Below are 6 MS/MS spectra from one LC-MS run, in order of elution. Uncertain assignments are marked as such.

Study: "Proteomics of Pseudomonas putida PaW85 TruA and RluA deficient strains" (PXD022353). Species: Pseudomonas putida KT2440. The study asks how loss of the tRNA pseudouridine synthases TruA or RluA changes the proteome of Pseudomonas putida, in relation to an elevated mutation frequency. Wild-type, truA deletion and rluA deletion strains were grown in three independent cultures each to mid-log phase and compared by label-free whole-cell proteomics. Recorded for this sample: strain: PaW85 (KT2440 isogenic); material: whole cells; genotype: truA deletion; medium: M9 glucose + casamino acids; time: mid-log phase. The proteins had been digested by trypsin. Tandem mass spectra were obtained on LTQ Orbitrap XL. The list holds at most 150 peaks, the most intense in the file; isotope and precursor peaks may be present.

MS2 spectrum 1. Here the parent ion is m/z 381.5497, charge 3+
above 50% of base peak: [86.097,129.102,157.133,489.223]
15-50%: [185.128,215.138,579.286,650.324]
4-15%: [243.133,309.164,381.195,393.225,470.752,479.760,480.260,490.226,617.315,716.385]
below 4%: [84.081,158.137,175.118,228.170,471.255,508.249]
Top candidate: AIELVKPGC(cam)R
ID confidence: favoured, 75%
Other candidates: AIEIVKPGC(cam)R (outside chance, 25%)
I/L variants: identical fragment masses.
Assignments (best match):
a2+ 157.133
imm(L/I) 86.097
y4+ 489.223
b2+ 185.128
internal IE-CO 215.138
y5+ 617.315
y4+ 13C 490.226
internal IE 243.133
y8++ 479.760
y6+ 716.385
y5++ 309.164
y8-H2O++ 470.752
y8++ 13C 480.260
internal VK 228.170
a2+ 13C 158.137
imm(K-NH3) 84.081
y8-H2O++ 13C 471.255
y1+ 175.118
Likely interfering peptide: LAADFAR, 2+, precursor 382.21. Ions: y3+ 393.225, y4+ 508.249, y5+ 579.286, y6+ 650.324

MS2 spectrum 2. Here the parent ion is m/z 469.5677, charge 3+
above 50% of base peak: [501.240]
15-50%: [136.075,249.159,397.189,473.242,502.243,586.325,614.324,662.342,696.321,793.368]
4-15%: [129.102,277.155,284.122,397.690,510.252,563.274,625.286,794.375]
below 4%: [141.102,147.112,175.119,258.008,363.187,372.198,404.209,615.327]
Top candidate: RASGELPADFSEK
ID confidence: secure, 99%
Theoretical neutral mass: 1405.6838 Da
Cleavages seen: 8 of 12
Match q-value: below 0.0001
Assignments:
b5+ 501.240
y7++ 397.189
y7+ 793.368
b6+ 614.324
y6+ 696.321
a5+ 473.242
b5+ 13C 502.243
y7++ 13C 397.690
y7+ 13C 794.375
internal PAD 284.122
y5+ 625.286
y4+ 510.252
y1-H2O+ 129.102
b4+ 372.198
y1+ 147.112
y3+ 363.187
b6+ 13C 615.327

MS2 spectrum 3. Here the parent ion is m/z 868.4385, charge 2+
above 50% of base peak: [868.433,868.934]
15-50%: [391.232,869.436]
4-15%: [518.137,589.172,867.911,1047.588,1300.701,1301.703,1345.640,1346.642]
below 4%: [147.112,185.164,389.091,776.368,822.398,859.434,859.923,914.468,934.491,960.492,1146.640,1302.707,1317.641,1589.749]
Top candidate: LMRDEGLVTSNEPFK
ID confidence: uncertain, 60%
Assignments:
p++ 868.433
p++ 13C 868.934
p++ 13C2 869.436
y3+ 391.232
b12+ 1345.640
b12+ 13C 1346.642
y1+ 147.112
p-NH3++ 859.923
b8+ 914.468
y12-H2O+ 1317.641
p-H2O++ 859.434
y7+ 822.398
b14+ 1589.749

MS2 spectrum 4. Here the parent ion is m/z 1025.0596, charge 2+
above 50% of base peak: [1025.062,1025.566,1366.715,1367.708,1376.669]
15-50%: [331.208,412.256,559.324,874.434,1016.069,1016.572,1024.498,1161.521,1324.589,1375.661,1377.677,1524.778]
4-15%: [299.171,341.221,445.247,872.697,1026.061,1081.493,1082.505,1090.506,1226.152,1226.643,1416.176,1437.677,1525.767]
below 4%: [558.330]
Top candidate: LLNALGTPHMTLLDLDVGR
ID confidence: probable, 90%
Theoretical neutral mass: 2048.1088 Da
Cleavages seen: 6 of 18
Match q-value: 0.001
Assignments:
p++ 13C 1025.566
p++ 1025.062
y12+ 1366.715
y12+ 13C 1367.708
y14+ 1524.778
p-H2O++ 13C 1016.572
y3+ 331.208
p-H2O++ 1016.069
b4+ 412.256
y5+ 559.324
p++ 13C2 1026.061
b3+ 341.221
internal LNA 299.171

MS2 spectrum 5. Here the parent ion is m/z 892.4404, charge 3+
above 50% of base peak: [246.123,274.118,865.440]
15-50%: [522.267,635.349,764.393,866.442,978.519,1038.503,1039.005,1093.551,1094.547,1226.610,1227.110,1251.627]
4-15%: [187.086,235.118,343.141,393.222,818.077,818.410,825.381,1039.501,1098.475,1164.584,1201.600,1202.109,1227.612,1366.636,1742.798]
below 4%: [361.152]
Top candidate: SWLNVPHVTQFDSADITELEAFR
ID confidence: secure, 99%
Theoretical neutral mass: 2674.3027 Da
Cleavages seen: 12 of 22
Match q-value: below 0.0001
Assignments:
y7+ 865.440
b2+ 274.118
a2+ 246.123
y9+ 1093.551
y7+ 13C 866.442
y18++ 1038.503
y18++ 13C 1039.005
y5+ 635.349
y6+ 764.393
y8+ 978.519
y9+ 13C 1094.547
y4+ 522.267
y11+ 1251.627
internal PH 235.118
y3+ 393.222
y18++ 13C2 1039.501
y12+ 1366.636
y10+ 1164.584
y21++ 1201.600

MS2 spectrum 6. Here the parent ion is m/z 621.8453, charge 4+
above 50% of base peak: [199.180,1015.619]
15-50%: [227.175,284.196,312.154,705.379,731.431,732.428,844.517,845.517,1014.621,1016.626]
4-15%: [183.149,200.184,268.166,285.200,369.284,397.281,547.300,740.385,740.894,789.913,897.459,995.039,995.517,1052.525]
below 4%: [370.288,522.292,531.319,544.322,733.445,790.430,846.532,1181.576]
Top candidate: VSVPLPVDVVVAKEFAESAEATVK
ID confidence: probable, 90%
Theoretical neutral mass: 2483.3523 Da
Cleavages seen: 7 of 23
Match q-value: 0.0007
Assignments:
y7+ 705.379
y14++ 740.385
b3-H2O+ 268.166
y5+ 547.300
y15++ 789.913
y19++ 995.039
y10+ 1052.525
y11+ 1181.576